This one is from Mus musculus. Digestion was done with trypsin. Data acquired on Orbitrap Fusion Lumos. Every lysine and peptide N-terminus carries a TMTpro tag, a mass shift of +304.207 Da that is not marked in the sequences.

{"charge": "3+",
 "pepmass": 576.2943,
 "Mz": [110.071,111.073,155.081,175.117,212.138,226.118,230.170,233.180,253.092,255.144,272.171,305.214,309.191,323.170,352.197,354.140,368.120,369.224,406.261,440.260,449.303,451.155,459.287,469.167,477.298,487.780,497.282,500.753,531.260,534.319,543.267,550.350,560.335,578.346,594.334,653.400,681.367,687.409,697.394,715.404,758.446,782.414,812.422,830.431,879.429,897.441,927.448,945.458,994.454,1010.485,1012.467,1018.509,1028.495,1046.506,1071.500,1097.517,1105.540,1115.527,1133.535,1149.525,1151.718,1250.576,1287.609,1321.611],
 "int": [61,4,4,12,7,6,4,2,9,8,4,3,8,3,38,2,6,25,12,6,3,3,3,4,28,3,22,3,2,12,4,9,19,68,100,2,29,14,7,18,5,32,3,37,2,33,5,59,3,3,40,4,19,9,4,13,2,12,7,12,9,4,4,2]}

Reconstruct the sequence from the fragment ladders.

The precursor ion at m/z 576.2943 carries charge 3+, so its neutral mass is 1725.861 Da.

The y ladder begins at 19.018 (water plus a proton) and is read from the C-terminus:
y1 175.117: +156.099 = R
y2 272.171: +97.054 = P
y3 369.224: +97.053 = P
y4 440.260: +71.036 = A
y5 497.282: +57.022 = G
y6 594.334: +97.052 = P
y7 681.367: +87.033 = S
y8 782.414: +101.047 = T
y9 897.441: +115.027 = D
y10 1012.467: +115.026 = D
y11 1149.525: +137.058 = H
y12 1250.576: +101.051 = T
y13 1321.611: +71.035 = A
From: last y ion; to: whole peptide (MH+); difference: 405.26 = T with the terminal +304.21

The b-ion series, read from the N-terminus, with a start of 1.007 (one proton):
b1 406.261: +405.254 = T with the terminal +304.21
b2 477.298: +71.037 = A
b3 578.346: +101.048 = T
b4 715.404: +137.058 = H
b5 830.431: +115.027 = D
b6 945.458: +115.027 = D
b7 1046.506: +101.048 = T
b8 1133.535: +87.029 = S
b10 1287.609: +154.074 = possibly G + P (order not shown)

The peptide TATHDDTSPGAPPR is the match, with a theoretical mass of 1725.861 Da.

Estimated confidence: 99%
What each peak is: 594.334 [y6] | 578.346 [b3] | 110.071 [immonium H] | 945.458 [b6] | 1012.467 [y10] | 352.197 [y3-NH3] | 830.431 [b5] | 897.441 [y9] | 782.414 [y8] | 681.367 [y7] | 477.298 [b2] | 369.224 [y3] | 497.282 [y5] | 1028.495 [b7-H2O] | 560.335 [b3-H2O] | 715.404 [b4] | 687.409 [a4] | 175.117 [y1] | 406.261 [b1] | 1149.525 [y11] | 1115.527 [b8-H2O] | 550.350 [a3] | 253.092 [int. HD] | 1046.506 [b7] | 255.144 [y2-NH3] | 697.394 [b4-H2O] | 1133.535 [b8] | 368.120 [int. HDD] | 440.260 [y4] | 226.118 [int. PGA] | 927.448 [b6-H2O] | 1018.509 [a7] | 1250.576 [y12] | 272.171 [y2] | 155.081 [int. PG] | 111.073 [immonium H iso1] | 1287.609 [b10] | 469.167 [int. THDD] | 305.214 [whole tag] | 323.170 [int. PGAP] | 994.454 [y10-H2O] | 812.422 [b5-H2O] | 459.287 [b2-H2O] | 449.303 [a2] | 1321.611 [y13] | 1105.540 [a8] | 354.140 [int. THD] | 879.429 [y9-H2O]